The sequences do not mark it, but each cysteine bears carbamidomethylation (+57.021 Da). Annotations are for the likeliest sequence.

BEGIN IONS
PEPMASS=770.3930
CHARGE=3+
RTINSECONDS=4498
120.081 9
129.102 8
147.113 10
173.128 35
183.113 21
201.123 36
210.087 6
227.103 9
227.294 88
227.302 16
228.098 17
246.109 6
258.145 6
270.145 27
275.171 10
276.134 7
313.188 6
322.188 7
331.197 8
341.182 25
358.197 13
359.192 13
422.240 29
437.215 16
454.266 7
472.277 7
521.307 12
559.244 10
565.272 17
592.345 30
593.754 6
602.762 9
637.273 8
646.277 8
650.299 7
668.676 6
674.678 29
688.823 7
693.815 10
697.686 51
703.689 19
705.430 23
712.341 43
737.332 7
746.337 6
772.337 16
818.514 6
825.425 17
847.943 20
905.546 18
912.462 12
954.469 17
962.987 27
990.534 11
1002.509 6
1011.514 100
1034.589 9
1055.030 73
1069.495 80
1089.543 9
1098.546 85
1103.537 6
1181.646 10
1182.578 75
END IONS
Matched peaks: none
Possible peptides: not identified
Precursor neutral mass: 2308.157 Da

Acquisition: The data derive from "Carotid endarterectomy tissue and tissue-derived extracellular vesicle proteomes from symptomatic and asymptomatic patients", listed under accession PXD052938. The sample was sourced from Homo sapiens. Proteolytic enzyme: trypsin. Spectra were acquired by HCD fragmentation; the instrument was Orbitrap Exploris 480.